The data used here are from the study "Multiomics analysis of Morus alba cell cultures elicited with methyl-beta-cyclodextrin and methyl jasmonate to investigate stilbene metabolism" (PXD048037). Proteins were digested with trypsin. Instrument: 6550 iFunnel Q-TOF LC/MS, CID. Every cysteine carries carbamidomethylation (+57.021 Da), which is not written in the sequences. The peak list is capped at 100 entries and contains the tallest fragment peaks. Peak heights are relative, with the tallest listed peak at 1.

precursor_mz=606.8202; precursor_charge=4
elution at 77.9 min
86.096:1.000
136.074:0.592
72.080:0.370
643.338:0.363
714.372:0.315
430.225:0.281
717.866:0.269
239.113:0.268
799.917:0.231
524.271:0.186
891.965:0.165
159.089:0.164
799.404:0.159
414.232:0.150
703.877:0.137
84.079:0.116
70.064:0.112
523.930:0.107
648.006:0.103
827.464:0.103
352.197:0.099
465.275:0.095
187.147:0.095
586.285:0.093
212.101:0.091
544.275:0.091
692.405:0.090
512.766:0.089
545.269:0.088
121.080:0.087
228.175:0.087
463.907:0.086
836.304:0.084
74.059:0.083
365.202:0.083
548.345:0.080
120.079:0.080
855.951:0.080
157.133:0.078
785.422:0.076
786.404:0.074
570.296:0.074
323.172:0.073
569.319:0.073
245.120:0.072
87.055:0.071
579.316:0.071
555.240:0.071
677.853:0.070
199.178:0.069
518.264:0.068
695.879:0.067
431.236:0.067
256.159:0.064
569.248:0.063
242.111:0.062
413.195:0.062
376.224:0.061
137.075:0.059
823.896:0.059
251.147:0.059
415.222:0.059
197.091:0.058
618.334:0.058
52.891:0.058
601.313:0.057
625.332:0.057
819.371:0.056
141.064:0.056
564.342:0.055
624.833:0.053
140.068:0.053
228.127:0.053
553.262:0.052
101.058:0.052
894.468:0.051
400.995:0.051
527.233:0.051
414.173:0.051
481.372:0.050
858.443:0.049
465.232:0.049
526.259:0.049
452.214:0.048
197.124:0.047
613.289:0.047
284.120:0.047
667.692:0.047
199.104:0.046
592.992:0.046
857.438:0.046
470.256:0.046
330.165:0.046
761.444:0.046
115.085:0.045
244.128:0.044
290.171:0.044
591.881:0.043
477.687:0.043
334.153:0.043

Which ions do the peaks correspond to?
74.059 [y1^2+ +K], 430.225 [y4 +PEG], 544.275 [y5 +N], 643.338 [y6 +V], 714.372 [y7 +A], 827.464 [y8 +L], 414.232 [y8^2+], 239.113 [b2 +TH], 352.197 [b3 +L], 465.275 [b4 +I], 579.316 [b5 +N], 290.171 [b5^2+], 692.405 [b6 +L], 894.468 [b8 +SD], 624.833 [b11^2+ +KPE], 717.866 [b12^2+ +W], 799.404 [b13^2+ +Y], 855.951 [b14^2+ +L], 413.195 [y4-NH3], 526.259 [y5-H2O], 625.332 [y6-H2O], 761.444 [b7-H2O], 212.101 [internal NP], 244.128 [internal DK], 251.147 [internal HL], 70.064 [immonium P], 72.080 [immonium V], 84.079 [immonium K-NH3], 86.096 [immonium L/I], 87.055 [immonium N], 136.074 [immonium Y], 159.089 [immonium W]

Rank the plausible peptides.
THLINLSDKPEWYLAVNPEGK
Confidence in the match: 0.99

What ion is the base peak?
The annotation at m/z 86.096 is immonium L/I, which stands for the immonium ion of leucine or isoleucine.

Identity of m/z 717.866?
That's b12^2+ at m/z 717.866, in other words the first 12 residues (THLINLSDKPEW), charge 2+.

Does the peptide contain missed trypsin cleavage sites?
The peptide contains none.